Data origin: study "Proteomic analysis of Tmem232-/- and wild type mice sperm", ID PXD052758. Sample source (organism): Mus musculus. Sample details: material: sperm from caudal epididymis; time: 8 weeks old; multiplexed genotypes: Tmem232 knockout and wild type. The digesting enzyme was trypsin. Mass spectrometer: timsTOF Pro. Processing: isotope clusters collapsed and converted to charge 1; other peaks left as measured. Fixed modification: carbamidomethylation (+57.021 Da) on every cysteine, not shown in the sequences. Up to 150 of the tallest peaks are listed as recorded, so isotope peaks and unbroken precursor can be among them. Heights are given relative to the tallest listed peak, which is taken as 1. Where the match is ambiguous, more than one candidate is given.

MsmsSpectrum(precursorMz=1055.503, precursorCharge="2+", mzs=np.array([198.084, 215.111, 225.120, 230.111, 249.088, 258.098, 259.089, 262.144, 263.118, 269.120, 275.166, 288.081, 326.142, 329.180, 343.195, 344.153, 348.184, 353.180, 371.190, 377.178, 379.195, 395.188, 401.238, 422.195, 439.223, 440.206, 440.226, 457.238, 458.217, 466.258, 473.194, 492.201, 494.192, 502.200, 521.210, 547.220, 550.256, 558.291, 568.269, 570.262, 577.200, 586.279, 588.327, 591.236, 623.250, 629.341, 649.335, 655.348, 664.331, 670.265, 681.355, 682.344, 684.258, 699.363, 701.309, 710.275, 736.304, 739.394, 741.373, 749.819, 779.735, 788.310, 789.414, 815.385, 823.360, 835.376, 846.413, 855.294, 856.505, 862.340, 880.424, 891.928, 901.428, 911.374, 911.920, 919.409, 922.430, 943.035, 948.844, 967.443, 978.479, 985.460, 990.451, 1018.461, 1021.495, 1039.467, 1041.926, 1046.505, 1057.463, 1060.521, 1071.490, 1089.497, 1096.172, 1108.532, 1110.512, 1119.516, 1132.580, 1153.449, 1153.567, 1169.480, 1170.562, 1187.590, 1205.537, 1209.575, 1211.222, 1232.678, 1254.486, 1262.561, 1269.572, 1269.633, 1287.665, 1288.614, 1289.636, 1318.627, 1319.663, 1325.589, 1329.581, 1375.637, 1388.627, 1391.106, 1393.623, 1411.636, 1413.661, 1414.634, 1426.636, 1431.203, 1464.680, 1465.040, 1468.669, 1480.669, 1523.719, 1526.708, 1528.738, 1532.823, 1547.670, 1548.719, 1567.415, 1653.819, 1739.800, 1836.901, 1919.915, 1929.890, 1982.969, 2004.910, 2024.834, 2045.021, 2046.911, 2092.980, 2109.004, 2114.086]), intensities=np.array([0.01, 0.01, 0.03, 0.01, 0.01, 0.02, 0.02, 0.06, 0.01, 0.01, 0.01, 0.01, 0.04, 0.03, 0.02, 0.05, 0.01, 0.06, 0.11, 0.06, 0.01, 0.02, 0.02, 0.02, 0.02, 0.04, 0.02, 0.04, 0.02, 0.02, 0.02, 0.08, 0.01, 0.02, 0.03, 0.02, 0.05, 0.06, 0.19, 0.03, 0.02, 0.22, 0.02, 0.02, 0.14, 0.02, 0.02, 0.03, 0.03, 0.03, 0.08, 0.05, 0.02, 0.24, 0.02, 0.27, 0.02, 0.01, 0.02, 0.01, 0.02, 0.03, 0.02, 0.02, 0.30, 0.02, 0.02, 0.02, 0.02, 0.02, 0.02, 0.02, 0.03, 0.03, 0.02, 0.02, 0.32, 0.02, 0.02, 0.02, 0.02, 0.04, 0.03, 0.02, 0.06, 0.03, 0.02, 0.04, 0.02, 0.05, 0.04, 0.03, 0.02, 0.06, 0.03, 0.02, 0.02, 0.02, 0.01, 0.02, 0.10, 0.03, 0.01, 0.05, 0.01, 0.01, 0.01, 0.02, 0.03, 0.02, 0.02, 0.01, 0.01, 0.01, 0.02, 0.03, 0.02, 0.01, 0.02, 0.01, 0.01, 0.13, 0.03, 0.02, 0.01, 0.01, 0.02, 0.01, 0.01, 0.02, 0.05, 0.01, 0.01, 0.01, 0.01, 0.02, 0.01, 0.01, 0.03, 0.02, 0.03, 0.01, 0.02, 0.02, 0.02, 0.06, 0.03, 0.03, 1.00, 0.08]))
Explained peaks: 225.120 b(2)-H2O; 326.142 internal-QSQ-H2O; 329.180 internal-LQS; 343.195 a(3); 344.153 internal-QSQ; 353.180 b(3)-H2O; 371.190 b(3); 377.178 y(3); 440.206 b(4)-H2O; 457.238 internal-LQSQ; 458.217 b(4); 492.201 y(4); 568.269 b(5)-H2O; 586.279 b(5); 623.250 y(5); 681.355 b(6)-H2O; 682.344 b(6)-NH3; 699.363 b(6); 710.275 y(6); 823.360 y(7); 901.428 b(8); 922.430 y(8); 985.460 b(9)-NH3; 1021.495 y(9); 1046.505 p-H2O^2+; 1071.490 b(10)-H2O; 1089.497 b(10); 1108.532 y(10); 1170.562 b(11)-H2O; 1209.575 y(11); 1269.633 b(12)-H2O; 1393.623 y(13)-H2O; 1411.636 y(13); 1739.800 y(16)
Best match: ELQSQISDTSVVLSMDN(deam)SR (0.99)
Theoretical neutral mass: 2108.9896 Da | Backbone bonds with an ion: 13 of 18 | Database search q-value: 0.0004 | Measured neutral mass: 2108.991 Da | Order not shown by the fragments: E1-Q3, S7-D8, N17-R19